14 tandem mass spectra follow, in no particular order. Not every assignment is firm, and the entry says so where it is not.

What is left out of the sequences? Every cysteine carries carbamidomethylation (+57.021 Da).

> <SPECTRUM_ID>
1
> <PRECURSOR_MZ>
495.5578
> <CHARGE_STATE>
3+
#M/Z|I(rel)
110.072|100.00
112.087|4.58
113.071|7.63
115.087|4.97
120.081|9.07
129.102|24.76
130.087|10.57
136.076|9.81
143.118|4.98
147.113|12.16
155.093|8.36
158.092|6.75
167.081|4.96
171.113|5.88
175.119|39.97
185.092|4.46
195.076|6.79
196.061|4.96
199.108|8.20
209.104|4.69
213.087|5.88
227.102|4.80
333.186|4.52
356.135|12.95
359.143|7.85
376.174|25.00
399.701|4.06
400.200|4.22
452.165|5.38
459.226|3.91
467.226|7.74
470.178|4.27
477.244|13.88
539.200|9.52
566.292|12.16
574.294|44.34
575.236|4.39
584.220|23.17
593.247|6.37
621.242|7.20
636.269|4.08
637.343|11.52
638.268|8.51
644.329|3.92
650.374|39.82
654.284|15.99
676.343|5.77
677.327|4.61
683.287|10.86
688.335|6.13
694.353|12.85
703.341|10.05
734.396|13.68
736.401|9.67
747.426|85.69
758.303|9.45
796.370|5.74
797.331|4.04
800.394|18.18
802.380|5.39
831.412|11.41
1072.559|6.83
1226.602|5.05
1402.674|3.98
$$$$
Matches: {"HW[Dioxidation]NNVNNPTSNR": "very likely"}
Calculated monoisotopic mass: 1483.6553 Da
Annotation: 175.119 = y1 | 477.244 = y4 | 574.294 = y5 | 688.335 = y6 | 802.380 = y7 | 356.135 = b2 | 470.178 = b3 | 584.220 = b4 | 683.287 = b5 | 797.331 = b6 | 158.092 = y1-NH3 | 459.226 = y4-H2O | 452.165 = b3-H2O | 110.072 = immonium H | 112.087 = immonium R-NH3

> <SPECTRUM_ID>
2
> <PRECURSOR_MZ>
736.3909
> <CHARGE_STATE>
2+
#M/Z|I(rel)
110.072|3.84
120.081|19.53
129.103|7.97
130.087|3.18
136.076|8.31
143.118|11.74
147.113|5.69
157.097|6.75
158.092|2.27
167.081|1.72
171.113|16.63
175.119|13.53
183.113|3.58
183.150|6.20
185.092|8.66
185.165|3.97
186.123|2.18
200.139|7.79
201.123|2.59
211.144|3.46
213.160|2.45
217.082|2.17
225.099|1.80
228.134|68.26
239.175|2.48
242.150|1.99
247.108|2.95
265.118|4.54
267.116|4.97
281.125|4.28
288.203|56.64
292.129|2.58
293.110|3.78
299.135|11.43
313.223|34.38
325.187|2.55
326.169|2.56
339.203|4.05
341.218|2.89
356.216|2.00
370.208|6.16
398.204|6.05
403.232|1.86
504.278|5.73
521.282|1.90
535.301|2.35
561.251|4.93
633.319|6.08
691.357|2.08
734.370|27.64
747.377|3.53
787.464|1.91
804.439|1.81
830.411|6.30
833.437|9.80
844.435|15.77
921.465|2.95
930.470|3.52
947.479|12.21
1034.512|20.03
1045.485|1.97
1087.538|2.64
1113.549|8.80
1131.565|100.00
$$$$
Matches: {"LGGLPSNVTETDLR": "near certain"}
Calculated monoisotopic mass: 1470.7678 Da
Annotation: 175.119 = y1 | 288.203 = y2 | 403.232 = y3 | 504.278 = y4 | 633.319 = y5 | 734.370 = y6 | 833.437 = y7 | 947.479 = y8 | 1034.512 = y9 | 1131.565 = y10 | 171.113 = b2 | 228.134 = b3 | 341.218 = b4 | 158.092 = y1-NH3 | 1113.549 = y10-H2O | 143.118 = a2 | 200.139 = a3 | 313.223 = a4 | 157.097 = internal-PS-CO | 167.081 = internal-PS-H2O | 183.113 = internal-VT-H2O | 183.150 = internal-LP-CO | 185.092 = internal-PS | 201.123 = internal-VT | 211.144 = internal-LP | 217.082 = internal-TD | 281.125 = internal-PSN-H2O | 299.135 = internal-PSN | 325.187 = internal-GGLP | 398.204 = internal-PSNV

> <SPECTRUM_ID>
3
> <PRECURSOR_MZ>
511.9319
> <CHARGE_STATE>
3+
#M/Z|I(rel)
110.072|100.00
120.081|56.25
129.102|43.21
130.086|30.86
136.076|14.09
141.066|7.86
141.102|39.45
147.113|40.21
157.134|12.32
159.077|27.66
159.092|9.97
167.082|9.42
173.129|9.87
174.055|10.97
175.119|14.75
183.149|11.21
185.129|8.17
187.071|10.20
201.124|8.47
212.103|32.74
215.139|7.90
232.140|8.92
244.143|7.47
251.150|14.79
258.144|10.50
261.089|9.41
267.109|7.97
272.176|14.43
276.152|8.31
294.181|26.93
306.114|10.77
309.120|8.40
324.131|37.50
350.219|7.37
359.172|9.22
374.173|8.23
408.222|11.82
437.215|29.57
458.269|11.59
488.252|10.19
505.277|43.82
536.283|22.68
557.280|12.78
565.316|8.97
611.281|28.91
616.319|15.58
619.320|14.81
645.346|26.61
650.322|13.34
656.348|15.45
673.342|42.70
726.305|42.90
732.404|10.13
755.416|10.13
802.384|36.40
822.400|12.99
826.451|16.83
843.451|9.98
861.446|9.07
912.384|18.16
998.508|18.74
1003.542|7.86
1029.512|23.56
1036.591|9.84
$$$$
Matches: {"DAHLVHELNPNFK": "near certain"}
Calculated monoisotopic mass: 1532.7736 Da
Annotation: 147.113 = y1 | 294.181 = y2 | 408.222 = y3 | 505.277 = y4 | 619.320 = y5 | 732.404 = y6 | 861.446 = y7 | 998.508 = y8 | 187.071 = b2 | 324.131 = b3 | 437.215 = b4 | 536.283 = b5 | 673.342 = b6 | 802.384 = b7 | 1029.512 = b9 | 129.102 = y1-H2O | 130.086 = y1-NH3 | 488.252 = y4-NH3 | 159.077 = a2 | 645.346 = a6 | 212.103 = internal-NP | 251.150 = internal-HL | 267.109 = internal-HE | 350.219 = internal-HLV | 359.172 = internal-PNF | 110.072 = immonium H | 120.081 = immonium F

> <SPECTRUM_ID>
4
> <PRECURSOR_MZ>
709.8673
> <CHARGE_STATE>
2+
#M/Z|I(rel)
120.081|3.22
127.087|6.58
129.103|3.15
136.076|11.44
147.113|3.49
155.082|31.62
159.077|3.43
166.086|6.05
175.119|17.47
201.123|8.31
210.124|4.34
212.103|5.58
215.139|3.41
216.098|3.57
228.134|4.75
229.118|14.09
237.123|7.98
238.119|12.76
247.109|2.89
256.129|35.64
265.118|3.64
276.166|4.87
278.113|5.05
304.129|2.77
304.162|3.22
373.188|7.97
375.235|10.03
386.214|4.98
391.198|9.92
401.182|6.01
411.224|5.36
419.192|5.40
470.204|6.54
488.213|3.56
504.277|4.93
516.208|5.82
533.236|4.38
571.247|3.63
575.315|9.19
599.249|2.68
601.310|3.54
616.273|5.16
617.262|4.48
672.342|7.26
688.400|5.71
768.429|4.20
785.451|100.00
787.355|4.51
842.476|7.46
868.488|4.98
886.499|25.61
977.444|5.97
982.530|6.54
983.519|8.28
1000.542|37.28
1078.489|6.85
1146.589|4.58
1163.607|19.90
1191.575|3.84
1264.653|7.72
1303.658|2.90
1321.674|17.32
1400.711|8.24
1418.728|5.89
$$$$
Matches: {"PGTYNTPLAEVTR": "near certain"}
Calculated monoisotopic mass: 1417.7201 Da
Annotation: 175.119 = y1 | 276.166 = y2 | 375.235 = y3 | 504.277 = y4 | 575.315 = y5 | 688.400 = y6 | 785.451 = y7 | 886.499 = y8 | 1000.542 = y9 | 1163.607 = y10 | 1264.653 = y11 | 1321.674 = y12 | 155.082 = b2 | 256.129 = b3 | 419.192 = b4 | 533.236 = b5 | 768.429 = y7-NH3 | 868.488 = y8-H2O | 982.530 = y9-H2O | 983.519 = y9-NH3 | 1146.589 = y10-NH3 | 1303.658 = y12-H2O | 238.119 = b3-H2O | 401.182 = b4-H2O | 516.208 = b5-NH3 | 616.273 = b6-H2O | 617.262 = b6-NH3 | 127.087 = a2 | 228.134 = a3 | 391.198 = a4 | 1418.728 = precursor | 159.077 = internal-GT | 201.123 = internal-VT | 216.098 = internal-NT | 229.118 = internal-EV | 237.123 = internal-TY-CO | 247.109 = internal-TY-H2O | 265.118 = internal-TY | 278.113 = internal-YN | 411.224 = internal-PLAE | 136.076 = immonium Y

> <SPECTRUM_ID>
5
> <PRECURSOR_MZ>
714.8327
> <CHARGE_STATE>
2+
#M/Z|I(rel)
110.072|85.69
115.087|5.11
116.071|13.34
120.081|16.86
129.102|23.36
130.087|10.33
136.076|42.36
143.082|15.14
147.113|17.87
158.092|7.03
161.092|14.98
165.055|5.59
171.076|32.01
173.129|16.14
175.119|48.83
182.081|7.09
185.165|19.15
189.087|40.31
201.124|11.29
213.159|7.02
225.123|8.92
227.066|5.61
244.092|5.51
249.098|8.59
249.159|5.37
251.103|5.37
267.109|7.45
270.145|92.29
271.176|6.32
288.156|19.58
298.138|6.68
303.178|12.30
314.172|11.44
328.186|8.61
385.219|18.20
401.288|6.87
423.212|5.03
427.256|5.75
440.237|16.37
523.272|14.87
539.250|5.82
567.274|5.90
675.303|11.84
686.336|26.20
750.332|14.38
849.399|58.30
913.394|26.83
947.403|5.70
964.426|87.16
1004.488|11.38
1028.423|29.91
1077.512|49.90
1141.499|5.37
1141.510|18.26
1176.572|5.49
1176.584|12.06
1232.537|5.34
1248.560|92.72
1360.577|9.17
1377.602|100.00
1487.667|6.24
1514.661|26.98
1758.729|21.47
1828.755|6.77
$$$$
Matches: {"STVIDYYM[Oxidation]HQR": "near certain"}
Calculated monoisotopic mass: 1427.6503 Da
Annotation: 175.119 = y1 | 303.178 = y2 | 440.237 = y3 | 750.332 = y5 | 913.394 = y6 | 1028.423 = y7 | 1141.510 = y8 | 189.087 = b2 | 288.156 = b3 | 158.092 = y1-NH3 | 423.212 = y3-NH3 | 523.272 = y4-CH4SO | 686.336 = y5-CH4SO | 849.399 = y6-CH4SO | 964.426 = y7-CH4SO | 1077.512 = y8-CH4SO | 1176.584 = y9-CH4SO | 171.076 = b2-H2O | 270.145 = b3-H2O | 161.092 = a2 | 328.186 = internal-VID | 110.072 = immonium H | 136.076 = immonium Y

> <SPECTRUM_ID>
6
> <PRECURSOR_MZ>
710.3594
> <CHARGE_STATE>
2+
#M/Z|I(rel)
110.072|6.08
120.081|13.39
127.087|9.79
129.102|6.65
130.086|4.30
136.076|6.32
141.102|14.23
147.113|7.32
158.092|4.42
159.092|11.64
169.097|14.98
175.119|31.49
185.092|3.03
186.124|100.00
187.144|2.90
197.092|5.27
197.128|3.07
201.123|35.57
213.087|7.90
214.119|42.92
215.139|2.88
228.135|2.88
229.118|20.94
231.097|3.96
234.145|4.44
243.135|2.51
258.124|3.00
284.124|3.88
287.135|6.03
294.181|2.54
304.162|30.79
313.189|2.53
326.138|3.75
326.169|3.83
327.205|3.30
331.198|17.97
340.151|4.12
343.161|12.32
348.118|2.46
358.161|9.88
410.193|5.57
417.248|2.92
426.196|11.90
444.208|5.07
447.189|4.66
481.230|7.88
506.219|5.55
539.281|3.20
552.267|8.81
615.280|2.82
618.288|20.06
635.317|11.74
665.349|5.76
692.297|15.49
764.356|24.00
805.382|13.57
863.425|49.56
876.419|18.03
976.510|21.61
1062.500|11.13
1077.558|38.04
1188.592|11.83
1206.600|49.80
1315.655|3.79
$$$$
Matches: {"NVETIVEW[Dioxidation]IER": "very likely"}
Calculated monoisotopic mass: 1418.7042 Da
Annotation: 175.119 = y1 | 304.162 = y2 | 417.248 = y3 | 635.317 = y4 | 764.356 = y5 | 863.425 = y6 | 976.510 = y7 | 1077.558 = y8 | 539.281 = y8++ | 1206.600 = y9 | 214.119 = b2 | 343.161 = b3 | 444.208 = b4 | 158.092 = y1-NH3 | 287.135 = y2-NH3 | 618.288 = y4-NH3 | 1188.592 = y9-H2O | 197.092 = b2-NH3 | 326.138 = b3-NH3 | 426.196 = b4-H2O | 186.124 = a2 | 187.144 = internal-TI-CO | 197.128 = internal-TI-H2O | 201.123 = internal-VE-CO | 213.087 = internal-ET-H2O | 215.139 = internal-TI | 229.118 = internal-VE | 231.097 = internal-ET | 243.135 = internal-IE | 348.118 = internal-EW[Dioxidation] | 447.189 = internal-VEW[Dioxidation] | 159.092 = immonium W

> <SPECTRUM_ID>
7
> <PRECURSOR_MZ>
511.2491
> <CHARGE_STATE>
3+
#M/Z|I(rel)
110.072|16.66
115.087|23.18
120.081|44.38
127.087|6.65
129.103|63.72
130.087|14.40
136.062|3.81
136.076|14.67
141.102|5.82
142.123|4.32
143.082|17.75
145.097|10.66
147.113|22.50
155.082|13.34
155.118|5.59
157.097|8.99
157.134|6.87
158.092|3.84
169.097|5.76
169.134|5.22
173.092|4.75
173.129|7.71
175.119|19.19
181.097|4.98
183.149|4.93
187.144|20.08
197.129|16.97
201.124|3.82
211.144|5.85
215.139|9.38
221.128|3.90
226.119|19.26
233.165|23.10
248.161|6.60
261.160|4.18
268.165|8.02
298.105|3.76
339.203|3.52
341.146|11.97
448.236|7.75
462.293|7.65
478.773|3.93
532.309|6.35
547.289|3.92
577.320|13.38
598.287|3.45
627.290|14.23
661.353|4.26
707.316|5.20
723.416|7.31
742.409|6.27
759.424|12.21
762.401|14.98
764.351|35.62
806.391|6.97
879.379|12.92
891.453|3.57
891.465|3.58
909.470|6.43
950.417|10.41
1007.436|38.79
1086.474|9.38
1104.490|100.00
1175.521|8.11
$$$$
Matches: {"AALTAPGADH[Oxidation]YCLR": "long shot"}
Annotation: 175.119 = y1 | 448.236 = y3 | 764.351 = y5 | 879.379 = y6 | 950.417 = y7 | 1007.436 = y8 | 1104.490 = y9 | 1175.521 = y10 | 143.082 = b2 | 158.092 = y1-NH3 | 1086.474 = y9-H2O | 339.203 = b4-H2O | 115.087 = a2 | 226.119 = internal-APG | 341.146 = internal-PGAD | 110.072 = immonium H | 136.076 = immonium Y

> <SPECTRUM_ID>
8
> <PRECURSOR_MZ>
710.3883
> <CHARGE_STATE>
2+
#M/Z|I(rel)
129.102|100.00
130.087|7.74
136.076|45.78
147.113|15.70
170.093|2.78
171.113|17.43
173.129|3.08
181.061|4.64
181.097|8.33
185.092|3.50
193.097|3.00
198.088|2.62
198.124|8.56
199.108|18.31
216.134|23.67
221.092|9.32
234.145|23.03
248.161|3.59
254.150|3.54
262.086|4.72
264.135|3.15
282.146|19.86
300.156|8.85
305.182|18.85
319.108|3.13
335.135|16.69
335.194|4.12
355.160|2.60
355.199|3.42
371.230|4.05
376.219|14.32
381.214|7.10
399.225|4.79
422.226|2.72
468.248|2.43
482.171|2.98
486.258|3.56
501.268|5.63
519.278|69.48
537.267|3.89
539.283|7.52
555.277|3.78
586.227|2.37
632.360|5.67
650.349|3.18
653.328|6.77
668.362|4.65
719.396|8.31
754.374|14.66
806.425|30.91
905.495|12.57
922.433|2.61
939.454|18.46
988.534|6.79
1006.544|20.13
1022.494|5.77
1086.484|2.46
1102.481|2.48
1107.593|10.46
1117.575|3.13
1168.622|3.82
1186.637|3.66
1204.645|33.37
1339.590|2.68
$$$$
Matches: {"SKPTTVSSIPSSTK": "near certain"}
Calculated monoisotopic mass: 1418.7617 Da
Annotation: 147.113 = y1 | 248.161 = y2 | 335.194 = y3 | 422.226 = y4 | 519.278 = y5 | 632.360 = y6 | 719.396 = y7 | 806.425 = y8 | 905.495 = y9 | 1006.544 = y10 | 1107.593 = y11 | 1204.645 = y12 | 216.134 = b2 | 129.102 = y1-H2O | 130.087 = y1-NH3 | 501.268 = y5-H2O | 988.534 = y10-H2O | 1186.637 = y12-H2O | 198.124 = b2-H2O | 199.108 = b2-NH3 | 185.092 = internal-PS | 282.146 = internal-PTT-H2O | 300.156 = internal-PTT | 399.225 = internal-PTTV | 486.258 = internal-PTTVS

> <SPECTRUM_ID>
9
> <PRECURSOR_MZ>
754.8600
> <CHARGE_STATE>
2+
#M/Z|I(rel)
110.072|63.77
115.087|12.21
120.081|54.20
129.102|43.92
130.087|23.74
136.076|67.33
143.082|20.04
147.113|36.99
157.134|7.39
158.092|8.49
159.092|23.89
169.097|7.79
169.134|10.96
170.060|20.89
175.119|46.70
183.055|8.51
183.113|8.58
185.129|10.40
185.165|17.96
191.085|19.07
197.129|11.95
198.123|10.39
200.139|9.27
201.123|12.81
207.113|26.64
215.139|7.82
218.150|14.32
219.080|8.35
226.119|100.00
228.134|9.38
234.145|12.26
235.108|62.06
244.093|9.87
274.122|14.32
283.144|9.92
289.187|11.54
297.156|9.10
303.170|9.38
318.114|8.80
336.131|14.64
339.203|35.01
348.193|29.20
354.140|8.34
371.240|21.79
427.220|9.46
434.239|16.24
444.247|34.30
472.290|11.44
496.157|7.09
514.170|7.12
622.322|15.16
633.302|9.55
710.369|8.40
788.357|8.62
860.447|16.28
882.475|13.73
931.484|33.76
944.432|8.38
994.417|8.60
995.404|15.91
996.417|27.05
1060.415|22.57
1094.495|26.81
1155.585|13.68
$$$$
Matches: {"ESHCIFLGFEAAK": "near certain"}
Calculated monoisotopic mass: 1507.7129 Da
Annotation: 147.113 = y1 | 218.150 = y2 | 289.187 = y3 | 622.322 = y6 | 882.475 = y8 | 1155.585 = y10 | 354.140 = b3 | 514.170 = b4 | 944.432 = b8 | 129.102 = y1-H2O | 130.087 = y1-NH3 | 200.139 = y2-H2O | 201.123 = y2-NH3 | 336.131 = b3-H2O | 496.157 = b4-H2O | 110.072 = immonium H | 120.081 = immonium F

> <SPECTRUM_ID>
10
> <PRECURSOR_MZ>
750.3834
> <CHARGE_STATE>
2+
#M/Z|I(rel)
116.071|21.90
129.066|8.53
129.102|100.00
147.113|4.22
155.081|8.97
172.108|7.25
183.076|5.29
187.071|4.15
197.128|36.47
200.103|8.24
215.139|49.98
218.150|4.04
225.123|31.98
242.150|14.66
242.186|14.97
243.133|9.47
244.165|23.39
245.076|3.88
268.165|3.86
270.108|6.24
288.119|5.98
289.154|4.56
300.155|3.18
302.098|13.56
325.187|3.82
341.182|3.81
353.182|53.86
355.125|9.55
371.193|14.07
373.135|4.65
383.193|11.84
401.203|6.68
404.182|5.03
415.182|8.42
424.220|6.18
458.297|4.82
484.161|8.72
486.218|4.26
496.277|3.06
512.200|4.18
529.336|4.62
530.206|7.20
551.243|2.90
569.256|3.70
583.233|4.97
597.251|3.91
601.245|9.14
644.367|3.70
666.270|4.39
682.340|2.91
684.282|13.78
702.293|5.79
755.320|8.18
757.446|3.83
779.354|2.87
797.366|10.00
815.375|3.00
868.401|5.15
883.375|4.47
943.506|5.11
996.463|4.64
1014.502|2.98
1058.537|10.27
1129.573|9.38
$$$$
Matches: {"ELQAN[Deamidated]GELDATLKP": "near certain"}
Calculated monoisotopic mass: 1498.7515 Da
Annotation: 116.071 = y1 | 244.165 = y2 | 458.297 = y4 | 529.336 = y5 | 644.367 = y6 | 757.446 = y7 | 943.506 = y9 | 1058.537 = y10 | 1129.573 = y11 | 243.133 = b2 | 371.193 = b3 | 225.123 = b2-H2O | 353.182 = b3-H2O | 424.220 = b4-H2O | 597.251 = b6-NH3 | 215.139 = a2 | 270.108 = internal-DAT-H2O | 288.119 = internal-DAT | 300.155 = internal-GEL | 302.098 = internal-N[Deamidated]GE | 373.135 = internal-AN[Deamidated]GE | 401.203 = internal-LDAT | 415.182 = internal-N[Deamidated]GEL

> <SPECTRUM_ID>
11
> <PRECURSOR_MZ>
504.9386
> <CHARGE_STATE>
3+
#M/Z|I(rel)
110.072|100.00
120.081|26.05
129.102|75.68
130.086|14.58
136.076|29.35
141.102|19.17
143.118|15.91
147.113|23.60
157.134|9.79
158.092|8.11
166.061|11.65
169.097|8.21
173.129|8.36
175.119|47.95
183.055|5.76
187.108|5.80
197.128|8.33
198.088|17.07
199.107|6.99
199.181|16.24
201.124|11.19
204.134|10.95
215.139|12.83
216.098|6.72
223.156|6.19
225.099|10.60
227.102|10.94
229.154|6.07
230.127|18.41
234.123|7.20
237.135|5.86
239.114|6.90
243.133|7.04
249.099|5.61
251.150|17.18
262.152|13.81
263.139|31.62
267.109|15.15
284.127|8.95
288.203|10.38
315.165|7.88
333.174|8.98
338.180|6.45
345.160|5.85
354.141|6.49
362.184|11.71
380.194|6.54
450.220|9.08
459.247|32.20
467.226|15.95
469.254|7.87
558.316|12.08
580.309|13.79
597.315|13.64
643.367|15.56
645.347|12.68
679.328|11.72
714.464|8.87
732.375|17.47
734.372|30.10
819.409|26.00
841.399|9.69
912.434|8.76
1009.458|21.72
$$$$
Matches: {"LSHELLSSSVHFR with an M+1 precursor": "near certain"}
Calculated monoisotopic mass: 1510.7892 Da
Annotation: 175.119 = y1 | 459.247 = y3 | 230.127 = y3++ | 558.316 = y4 | 645.347 = y5 | 732.375 = y6 | 819.409 = y7 | 201.124 = b2 | 338.180 = b3 | 467.226 = b4 | 580.309 = b5 | 158.092 = y1-NH3 | 173.129 = a2 | 354.141 = internal-SHE | 362.184 = internal-HEL-H2O | 380.194 = internal-HEL | 110.072 = immonium H | 120.081 = immonium F

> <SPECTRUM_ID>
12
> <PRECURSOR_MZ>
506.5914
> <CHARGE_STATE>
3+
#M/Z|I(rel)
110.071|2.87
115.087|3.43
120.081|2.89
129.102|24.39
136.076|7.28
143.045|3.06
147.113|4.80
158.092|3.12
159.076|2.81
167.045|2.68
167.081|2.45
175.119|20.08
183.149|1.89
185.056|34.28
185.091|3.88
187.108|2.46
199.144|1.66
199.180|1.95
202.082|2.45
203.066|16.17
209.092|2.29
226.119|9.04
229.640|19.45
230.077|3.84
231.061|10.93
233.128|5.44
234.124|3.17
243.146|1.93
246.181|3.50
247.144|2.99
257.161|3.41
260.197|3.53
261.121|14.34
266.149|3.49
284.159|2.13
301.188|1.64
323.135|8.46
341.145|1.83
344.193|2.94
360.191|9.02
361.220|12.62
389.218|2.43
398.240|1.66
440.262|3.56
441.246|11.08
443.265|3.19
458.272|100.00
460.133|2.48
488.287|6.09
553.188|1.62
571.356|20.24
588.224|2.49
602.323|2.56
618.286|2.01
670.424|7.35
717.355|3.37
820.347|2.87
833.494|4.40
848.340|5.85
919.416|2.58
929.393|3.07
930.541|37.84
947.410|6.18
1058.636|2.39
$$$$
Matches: {"DDNN[Deamidated]KPYVLPSVR": "toss-up", "DDN[Deamidated]NKPYVLPSVR": "toss-up"}
Annotation (first sequence): 175.119 = y1 | 361.220 = y3 | 458.272 = y4 | 229.640 = y4++ | 571.356 = y5 | 670.424 = y6 | 833.494 = y7 | 930.541 = y8 | 1058.636 = y9 | 231.061 = b2 | 460.133 = b4 | 588.224 = b5 | 848.340 = b7 | 947.410 = b8 | 158.092 = y1-NH3 | 257.161 = y2-NH3 | 344.193 = y3-NH3 | 440.262 = y4-H2O | 441.246 = y4-NH3 | 929.393 = b8-H2O | 203.066 = a2 | 820.347 = a7 | 919.416 = a8 | 167.081 = internal-PS-H2O | 185.091 = internal-PS | 187.108 = internal-SV | 202.082 = internal-DN-CO | 230.077 = internal-DN | 266.149 = internal-PSV-H2O | 284.159 = internal-PSV | 360.191 = internal-PYV | 389.218 = internal-KPY | 488.287 = internal-KPYV | 136.076 = immonium Y

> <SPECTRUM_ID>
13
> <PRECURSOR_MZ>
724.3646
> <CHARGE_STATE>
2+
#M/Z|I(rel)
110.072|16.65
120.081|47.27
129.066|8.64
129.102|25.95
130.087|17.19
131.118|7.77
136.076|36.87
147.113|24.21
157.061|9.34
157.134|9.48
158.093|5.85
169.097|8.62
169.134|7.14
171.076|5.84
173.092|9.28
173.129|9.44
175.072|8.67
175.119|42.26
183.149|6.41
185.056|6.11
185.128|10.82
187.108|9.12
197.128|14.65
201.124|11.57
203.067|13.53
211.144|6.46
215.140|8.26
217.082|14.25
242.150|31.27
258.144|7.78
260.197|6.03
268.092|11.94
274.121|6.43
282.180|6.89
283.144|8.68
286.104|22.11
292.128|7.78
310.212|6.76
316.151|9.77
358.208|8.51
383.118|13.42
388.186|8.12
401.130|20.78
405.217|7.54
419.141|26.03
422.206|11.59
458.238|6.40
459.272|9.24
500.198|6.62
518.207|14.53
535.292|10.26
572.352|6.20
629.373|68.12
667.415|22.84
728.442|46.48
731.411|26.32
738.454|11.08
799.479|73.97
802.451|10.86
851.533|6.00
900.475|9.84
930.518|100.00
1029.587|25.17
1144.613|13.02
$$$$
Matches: {"N[Deamidated]STDVMAVGLNAVR": "near certain"}
Calculated monoisotopic mass: 1446.7137 Da
Annotation: 175.119 = y1 | 459.272 = y4 | 572.352 = y5 | 629.373 = y6 | 728.442 = y7 | 799.479 = y8 | 930.518 = y9 | 1029.587 = y10 | 1144.613 = y11 | 203.067 = b2 | 419.141 = b4 | 518.207 = b5 | 158.093 = y1-NH3 | 185.056 = b2-H2O | 286.104 = b3-H2O | 401.130 = b4-H2O | 500.198 = b5-H2O | 175.072 = a2 | 217.082 = internal-TD | 316.151 = internal-TDV

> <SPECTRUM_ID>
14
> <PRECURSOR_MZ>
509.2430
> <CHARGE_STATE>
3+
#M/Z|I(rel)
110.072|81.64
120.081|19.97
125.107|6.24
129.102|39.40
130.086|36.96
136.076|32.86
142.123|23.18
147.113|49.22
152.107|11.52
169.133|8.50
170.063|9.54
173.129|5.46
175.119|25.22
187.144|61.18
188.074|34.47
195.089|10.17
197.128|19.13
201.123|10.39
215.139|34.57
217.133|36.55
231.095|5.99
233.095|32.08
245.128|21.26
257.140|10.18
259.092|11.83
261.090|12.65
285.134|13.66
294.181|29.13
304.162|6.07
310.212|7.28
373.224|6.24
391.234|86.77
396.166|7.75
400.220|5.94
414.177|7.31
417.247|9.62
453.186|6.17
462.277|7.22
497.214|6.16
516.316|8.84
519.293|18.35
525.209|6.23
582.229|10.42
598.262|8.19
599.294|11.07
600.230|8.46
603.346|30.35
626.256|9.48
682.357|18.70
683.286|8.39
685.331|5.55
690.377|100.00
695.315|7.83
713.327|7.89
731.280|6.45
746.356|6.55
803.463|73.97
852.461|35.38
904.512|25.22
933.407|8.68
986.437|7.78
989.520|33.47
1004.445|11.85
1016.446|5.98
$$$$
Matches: {"MEEFHGLYGAPFK": "near certain"}
Calculated monoisotopic mass: 1524.7071 Da
Annotation: 147.113 = y1 | 294.181 = y2 | 391.234 = y3 | 519.293 = y5 | 682.357 = y6 | 852.461 = y8 | 989.520 = y9 | 261.090 = b2 | 731.280 = b6 | 129.102 = y1-H2O | 130.086 = y1-NH3 | 373.224 = y3-H2O | 233.095 = a2 | 396.166 = internal-EFH-H2O | 414.177 = internal-EFH | 110.072 = immonium H | 120.081 = immonium F | 136.076 = immonium Y

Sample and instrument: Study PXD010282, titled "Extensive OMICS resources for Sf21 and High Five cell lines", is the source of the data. Species in the dataset: Spodoptera frugiperda and Trichoplusia ni. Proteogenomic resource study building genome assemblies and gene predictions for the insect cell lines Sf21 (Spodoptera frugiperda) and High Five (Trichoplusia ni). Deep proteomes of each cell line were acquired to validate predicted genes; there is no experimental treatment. The peptides result from digestion with trypsin. Fragment peaks have been charge-reduced to 1+ wherever their charge could be determined.